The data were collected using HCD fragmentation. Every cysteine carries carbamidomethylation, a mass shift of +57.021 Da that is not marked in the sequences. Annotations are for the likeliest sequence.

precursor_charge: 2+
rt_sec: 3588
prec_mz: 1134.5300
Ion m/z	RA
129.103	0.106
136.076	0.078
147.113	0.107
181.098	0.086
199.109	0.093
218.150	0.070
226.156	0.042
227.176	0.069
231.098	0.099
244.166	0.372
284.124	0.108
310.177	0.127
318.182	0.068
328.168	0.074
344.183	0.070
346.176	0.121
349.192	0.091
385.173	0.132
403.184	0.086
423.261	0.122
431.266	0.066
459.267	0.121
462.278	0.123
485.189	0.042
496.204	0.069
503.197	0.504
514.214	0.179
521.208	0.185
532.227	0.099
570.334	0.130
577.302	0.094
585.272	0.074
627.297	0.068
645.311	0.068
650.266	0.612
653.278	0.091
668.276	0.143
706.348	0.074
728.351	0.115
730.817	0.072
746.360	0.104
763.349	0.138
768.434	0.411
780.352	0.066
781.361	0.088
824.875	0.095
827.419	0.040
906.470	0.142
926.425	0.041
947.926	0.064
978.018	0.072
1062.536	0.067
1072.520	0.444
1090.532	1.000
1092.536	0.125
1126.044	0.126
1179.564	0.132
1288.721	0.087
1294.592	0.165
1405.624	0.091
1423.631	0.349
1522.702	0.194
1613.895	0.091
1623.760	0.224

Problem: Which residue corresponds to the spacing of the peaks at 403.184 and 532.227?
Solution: The observed gap, 129.043, agrees with the residue mass of glutamate (E), 129.043.

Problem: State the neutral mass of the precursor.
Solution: The value is 2267.045 Da, the product of (m/z − 1.00728) and 2.

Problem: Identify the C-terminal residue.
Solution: Lysine, written K.

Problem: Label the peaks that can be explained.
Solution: 1423.631 y13; 1623.760 y15; 1522.702 y14; 514.214 b5-H2O; 1294.592 y12; 906.470 y8; 1179.564 y11; 385.173 b4-H2O; 1092.536 y10; 462.278 y4; 728.351 b7-H2O; 284.124 b3-H2O; 147.113 y1; 129.103 y1-H2O; 746.360 b7; 532.227 b5; 577.302 y5; 349.192 y3; 1405.624 y13-H2O; 403.184 b4; 706.348 y6; 344.183 TEL internal; 218.150 y2; 627.297 b6-H2O; 645.311 b6; 827.419 b8-H2O

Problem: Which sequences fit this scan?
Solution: DSVTELTVEDSGESLEDLMAK
Certainty: very strong, 99%

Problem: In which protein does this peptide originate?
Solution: Ubiquitin-like modifier-activating enzyme 5 (UBA5, Q9GZZ9), residues 380 to 400.

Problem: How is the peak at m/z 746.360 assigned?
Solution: The annotation at m/z 746.360 is b7, which stands for the first 7 residues (DSVTELT), charge 1+.